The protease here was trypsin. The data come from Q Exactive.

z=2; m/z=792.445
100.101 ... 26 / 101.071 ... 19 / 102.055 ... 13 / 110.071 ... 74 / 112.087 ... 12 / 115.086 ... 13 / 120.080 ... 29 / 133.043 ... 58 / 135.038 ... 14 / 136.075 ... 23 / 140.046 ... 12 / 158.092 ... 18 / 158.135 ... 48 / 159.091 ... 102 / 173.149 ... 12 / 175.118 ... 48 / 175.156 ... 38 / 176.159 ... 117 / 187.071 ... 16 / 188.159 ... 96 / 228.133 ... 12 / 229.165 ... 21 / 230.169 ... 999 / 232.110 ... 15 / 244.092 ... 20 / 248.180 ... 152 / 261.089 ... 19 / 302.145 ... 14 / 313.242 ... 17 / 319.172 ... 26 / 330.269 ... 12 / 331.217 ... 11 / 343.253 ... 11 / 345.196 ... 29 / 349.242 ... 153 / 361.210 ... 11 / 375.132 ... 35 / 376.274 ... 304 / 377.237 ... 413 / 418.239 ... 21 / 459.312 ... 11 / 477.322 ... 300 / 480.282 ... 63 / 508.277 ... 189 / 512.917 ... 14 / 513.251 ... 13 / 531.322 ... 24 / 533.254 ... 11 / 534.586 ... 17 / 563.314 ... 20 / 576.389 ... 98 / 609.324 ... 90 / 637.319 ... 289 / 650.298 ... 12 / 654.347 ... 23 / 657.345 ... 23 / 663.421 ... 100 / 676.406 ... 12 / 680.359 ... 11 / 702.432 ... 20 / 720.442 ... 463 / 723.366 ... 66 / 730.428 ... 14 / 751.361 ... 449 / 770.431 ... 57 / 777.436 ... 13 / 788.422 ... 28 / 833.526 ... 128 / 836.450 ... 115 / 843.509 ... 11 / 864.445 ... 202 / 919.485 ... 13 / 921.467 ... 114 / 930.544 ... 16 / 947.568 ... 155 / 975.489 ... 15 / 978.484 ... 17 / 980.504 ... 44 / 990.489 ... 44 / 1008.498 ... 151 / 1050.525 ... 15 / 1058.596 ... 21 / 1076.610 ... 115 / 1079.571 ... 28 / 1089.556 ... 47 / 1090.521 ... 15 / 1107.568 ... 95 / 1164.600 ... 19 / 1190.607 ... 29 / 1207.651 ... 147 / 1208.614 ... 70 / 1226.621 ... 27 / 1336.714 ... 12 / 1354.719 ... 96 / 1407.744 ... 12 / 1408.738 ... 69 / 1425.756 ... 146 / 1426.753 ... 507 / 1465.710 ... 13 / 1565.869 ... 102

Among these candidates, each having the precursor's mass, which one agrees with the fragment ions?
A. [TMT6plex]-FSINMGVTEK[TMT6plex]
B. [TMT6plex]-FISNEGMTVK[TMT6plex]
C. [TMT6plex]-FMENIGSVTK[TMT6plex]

Candidate C.

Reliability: high
Assigned peaks: immonium E (102.055), immonium F (120.080), internal NI (228.133), whole tag (230.169), internal EN (244.092), internal ME (261.089), a1 (349.242), internal MEN (375.132), y1 (376.274), b1 (377.237), y2-H2O (459.312), y2 (477.322), a2 (480.282), b2 (508.277), y3 (576.389), a3 (609.324), b3 (637.319), y4 (663.421), y5-H2O (702.432), y5 (720.442), a4 (723.366), b4 (751.361), y6 (833.526), a5 (836.450), b5 (864.445), b6 (921.467), y7-NH3 (930.544), y7 (947.568), a7 (980.504), b7-H2O (990.489), b7 (1008.498), y8-H2O (1058.596), y8 (1076.610), a8 (1079.571), b8-H2O (1089.556), b8 (1107.568), b9-H2O (1190.607), y9 (1207.651), b9 (1208.614)